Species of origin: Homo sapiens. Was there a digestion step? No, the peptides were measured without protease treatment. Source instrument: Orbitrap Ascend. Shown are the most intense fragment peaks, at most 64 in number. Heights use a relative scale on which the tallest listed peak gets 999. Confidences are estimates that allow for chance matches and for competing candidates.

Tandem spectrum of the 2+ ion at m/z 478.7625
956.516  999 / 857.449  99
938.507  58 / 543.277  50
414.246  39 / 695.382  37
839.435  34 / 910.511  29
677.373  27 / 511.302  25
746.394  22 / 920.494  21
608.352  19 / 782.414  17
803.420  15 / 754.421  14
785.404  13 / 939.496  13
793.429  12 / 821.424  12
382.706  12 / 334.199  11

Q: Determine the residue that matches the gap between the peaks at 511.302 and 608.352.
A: Gap of 97.050 observed, consistent with residue mass 97.053 for proline (P).

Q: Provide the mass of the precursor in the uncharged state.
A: The neutral mass is 955.510 Da, from (m/z − 1.00728) × 2.

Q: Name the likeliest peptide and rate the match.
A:
1) REKPPSSGV (confident)

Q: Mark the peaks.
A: {"543.28": "y6", "414.25": "b3", "511.30": "b4", "608.35": "b5", "695.38": "b6", "782.41": "b7", "839.44": "b8", "677.37": "b6-H2O", "382.71": "b7-H2O²⁺", "821.42": "b8-H2O", "754.42": "a7", "956.52": "precursor"}